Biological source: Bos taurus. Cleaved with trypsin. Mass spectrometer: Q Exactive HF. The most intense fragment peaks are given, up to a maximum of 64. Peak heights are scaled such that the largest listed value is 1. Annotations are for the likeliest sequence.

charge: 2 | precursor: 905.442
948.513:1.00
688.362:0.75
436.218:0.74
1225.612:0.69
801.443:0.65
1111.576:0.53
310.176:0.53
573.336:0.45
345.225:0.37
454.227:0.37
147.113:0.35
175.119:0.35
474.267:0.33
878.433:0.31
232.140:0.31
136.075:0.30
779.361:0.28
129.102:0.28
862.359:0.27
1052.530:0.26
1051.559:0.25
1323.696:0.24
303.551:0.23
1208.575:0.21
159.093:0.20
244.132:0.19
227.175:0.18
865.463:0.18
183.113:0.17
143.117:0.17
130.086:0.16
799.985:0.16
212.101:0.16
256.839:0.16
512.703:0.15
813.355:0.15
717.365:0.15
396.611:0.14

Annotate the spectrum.
  175.12 y1
  232.14 y2
  345.23 y3
  474.27 y4
  573.34 y5
  688.36 y6
  801.44 y7
  948.51 y8
  1111.58 y9
  1225.61 y10
  310.18 b3
  454.23 b5
  436.22 b5-H2O
  183.11 a2
  136.08 imm Y

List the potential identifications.
1. [Gln->pyro-Glu]-QVVSGMNYFLDVELGR 99%